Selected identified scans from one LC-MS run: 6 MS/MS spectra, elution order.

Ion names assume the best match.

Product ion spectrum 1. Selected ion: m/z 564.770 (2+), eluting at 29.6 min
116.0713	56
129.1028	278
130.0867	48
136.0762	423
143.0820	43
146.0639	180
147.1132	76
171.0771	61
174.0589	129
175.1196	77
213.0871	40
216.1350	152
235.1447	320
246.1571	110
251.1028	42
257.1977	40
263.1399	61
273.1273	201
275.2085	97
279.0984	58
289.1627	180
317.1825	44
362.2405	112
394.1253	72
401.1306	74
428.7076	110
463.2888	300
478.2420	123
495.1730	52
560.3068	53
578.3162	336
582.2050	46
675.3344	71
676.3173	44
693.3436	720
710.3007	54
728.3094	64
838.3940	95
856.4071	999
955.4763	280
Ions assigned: 147.1132 y1 | 275.2085 y2 | 362.2405 y3 | 463.2888 y4 | 578.3162 y5 | 693.3436 y6 | 856.4071 y7 | 428.7076 y7^2 | 955.4763 y8 | 478.2420 y8^2 | 174.0589 b1 | 273.1273 b2 | 129.1028 y1-H2O | 130.0867 y1-NH3 | 257.1977 y2-H2O | 560.3068 y5-H2O | 675.3344 y6-H2O | 676.3173 y6-NH3 | 838.3940 y7-H2O | 146.0639 a1 | 216.1350 SK internal | 235.1447 VY-CO internal | 251.1028 YD-CO internal | 263.1399 VY internal | 279.0984 YD internal | 317.1825 TSK internal | 394.1253 YDD internal | 495.1730 YDDT internal | 136.0762 imm. Y
Putative peptide: [+42.0106]-MVYDDTSKK (prob. 0.99)
Modifications: acetylation on the N-terminus | Precursor neutral mass: 1127.525 Da

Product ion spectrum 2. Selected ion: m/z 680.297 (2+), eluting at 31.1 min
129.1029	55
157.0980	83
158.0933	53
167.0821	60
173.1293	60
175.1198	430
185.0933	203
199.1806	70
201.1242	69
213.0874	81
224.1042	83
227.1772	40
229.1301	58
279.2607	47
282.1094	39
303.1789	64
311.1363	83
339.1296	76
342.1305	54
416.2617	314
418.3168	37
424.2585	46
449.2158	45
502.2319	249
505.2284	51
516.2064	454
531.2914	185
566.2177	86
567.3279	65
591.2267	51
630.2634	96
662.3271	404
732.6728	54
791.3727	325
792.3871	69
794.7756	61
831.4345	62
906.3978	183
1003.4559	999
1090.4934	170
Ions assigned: 175.1198 y1 | 303.1789 y2 | 416.2617 y3 | 531.2914 y4 | 662.3271 y5 | 791.3727 y6 | 906.3978 y7 | 1003.4559 y8 | 502.2319 y8^2 | 1090.4934 y9 | 158.0933 y1-NH3 | 339.1296 b4-H2O | 157.0980 PS-CO internal | 167.0821 PS-H2O internal | 185.0933 PS internal | 213.0874 PD internal | 342.1305 PDE internal
Putative peptide: N[+0.9840]GPSPDEMDIQR (prob. 0.99)
Modifications: deamidation on N1 | Precursor neutral mass: 1358.579 Da

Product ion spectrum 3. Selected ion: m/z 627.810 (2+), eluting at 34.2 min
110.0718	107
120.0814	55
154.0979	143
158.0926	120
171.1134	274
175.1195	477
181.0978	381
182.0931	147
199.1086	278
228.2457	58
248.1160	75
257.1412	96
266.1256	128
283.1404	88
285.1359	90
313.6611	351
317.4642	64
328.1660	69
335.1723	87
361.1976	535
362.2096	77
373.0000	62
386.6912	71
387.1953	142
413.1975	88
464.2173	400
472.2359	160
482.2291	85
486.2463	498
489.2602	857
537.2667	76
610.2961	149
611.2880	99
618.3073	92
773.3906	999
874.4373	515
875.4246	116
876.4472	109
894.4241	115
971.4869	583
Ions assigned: 175.1195 y1 | 361.1976 y2 | 489.2602 y3 | 773.3906 y5 | 387.1953 y5^2 | 874.4373 y6 | 971.4869 y7 | 486.2463 y7^2 | 482.2291 b5 | 894.4241 b8 | 158.0926 y1-NH3 | 472.2359 y3-NH3 | 464.2173 b5-H2O | 611.2880 b6-H2O | 171.1134 TP-CO internal | 181.0978 TP-H2O internal | 199.1086 TP internal | 257.1412 FH-CO internal | 266.1256 HQ internal | 285.1359 FH internal | 413.1975 FHQ internal | 110.0718 imm. H | 120.0814 imm. F
Putative peptide: [-17.0265]-QATPTFHQWR (prob. 0.90)
Modifications: cyclisation to pyroglutamate on the N-terminus | Precursor neutral mass: 1253.605 Da

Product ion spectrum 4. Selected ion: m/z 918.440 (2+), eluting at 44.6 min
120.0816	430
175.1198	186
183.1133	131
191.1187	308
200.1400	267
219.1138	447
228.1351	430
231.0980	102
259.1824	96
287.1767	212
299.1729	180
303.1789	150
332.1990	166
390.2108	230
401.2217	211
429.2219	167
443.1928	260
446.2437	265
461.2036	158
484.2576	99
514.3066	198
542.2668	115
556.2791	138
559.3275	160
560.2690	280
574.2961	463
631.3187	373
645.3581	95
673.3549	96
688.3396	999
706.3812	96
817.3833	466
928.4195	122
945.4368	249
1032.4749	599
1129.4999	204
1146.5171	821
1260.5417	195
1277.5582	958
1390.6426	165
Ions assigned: 175.1198 y1 | 303.1789 y2 | 390.2108 y3 | 574.2961 y5 | 631.3187 y6 | 688.3396 y7 | 817.3833 y8 | 945.4368 y9 | 1032.4749 y10 | 1146.5171 y11 | 1277.5582 y12 | 1390.6426 y13 | 219.1138 b2 | 332.1990 b3 | 446.2437 b4 | 559.3275 b5 | 928.4195 y9-NH3 | 1129.4999 y11-NH3 | 1260.5417 y12-NH3 | 191.1187 a2 | 200.1400 LN-CO internal | 228.1351 LN internal | 299.1729 ALN internal | 120.0816 imm. F
Putative peptide: FALNIMNSQEGGPSSQR (prob. 0.99)
Modifications: none | Precursor neutral mass: 1834.865 Da

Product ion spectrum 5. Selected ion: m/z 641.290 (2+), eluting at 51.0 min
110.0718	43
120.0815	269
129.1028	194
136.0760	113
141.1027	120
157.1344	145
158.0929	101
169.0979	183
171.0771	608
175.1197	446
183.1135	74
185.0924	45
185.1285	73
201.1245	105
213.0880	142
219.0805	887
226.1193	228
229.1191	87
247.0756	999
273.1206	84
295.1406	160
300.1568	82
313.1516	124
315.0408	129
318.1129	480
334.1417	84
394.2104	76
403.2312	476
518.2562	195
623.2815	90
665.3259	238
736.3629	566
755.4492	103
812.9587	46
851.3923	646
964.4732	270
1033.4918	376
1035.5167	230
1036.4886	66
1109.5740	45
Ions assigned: 175.1197 y1 | 403.2312 y3 | 518.2562 y4 | 665.3259 y5 | 736.3629 y6 | 851.3923 y7 | 964.4732 y8 | 1035.5167 y9 | 247.0756 b2 | 318.1129 b3 | 158.0929 y1-NH3 | 273.1206 y2-NH3 | 219.0805 a2 | 157.1344 AL-CO internal | 185.1285 AL internal | 201.1245 LD-CO internal | 229.1191 LD internal | 300.1568 ALD internal | 334.1417 DAF internal | 120.0815 imm. F
Putative peptide: DMALDAFDLDR (prob. 0.90)
Modifications: none | Precursor neutral mass: 1280.565 Da

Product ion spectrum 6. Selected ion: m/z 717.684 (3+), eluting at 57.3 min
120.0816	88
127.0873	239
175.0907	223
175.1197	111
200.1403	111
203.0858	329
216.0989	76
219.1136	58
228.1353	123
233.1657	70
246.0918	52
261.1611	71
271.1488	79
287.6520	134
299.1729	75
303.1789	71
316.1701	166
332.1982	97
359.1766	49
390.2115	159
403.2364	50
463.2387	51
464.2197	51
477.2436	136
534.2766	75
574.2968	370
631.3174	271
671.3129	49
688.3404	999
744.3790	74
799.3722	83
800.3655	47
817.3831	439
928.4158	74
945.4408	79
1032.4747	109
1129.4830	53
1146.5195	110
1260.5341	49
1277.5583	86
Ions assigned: 175.1197 y1 | 303.1789 y2 | 390.2115 y3 | 477.2436 y4 | 574.2968 y5 | 287.6520 y5^2 | 631.3174 y6 | 688.3404 y7 | 817.3831 y8 | 945.4408 y9 | 1032.4747 y10 | 1146.5195 y11 | 1277.5583 y12 | 203.0858 b2 | 316.1701 b3 | 463.2387 b4 | 534.2766 b5 | 671.3129 y7-NH3 | 799.3722 y8-H2O | 928.4158 y9-NH3 | 464.2197 y9-H2O^2 | 1129.4830 y11-NH3 | 1260.5341 y12-NH3 | 744.3790 b7-NH3 | 175.0907 a2 | 200.1403 LN-CO internal | 216.0989 SQ internal | 219.1136 FA internal | 228.1353 LN internal | 233.1657 LF-CO internal | 246.0918 MN internal | 261.1611 LF internal | 299.1729 ALN internal | 332.1982 LFA internal | 359.1766 NIM internal | 120.0816 imm. F
Putative peptide: AMLFALNIMNSQEGGPSSQR (prob. 0.99)
Modifications: none | Precursor neutral mass: 2150.030 Da

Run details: Source organism: Homo sapiens. Which fragmentation method? HCD.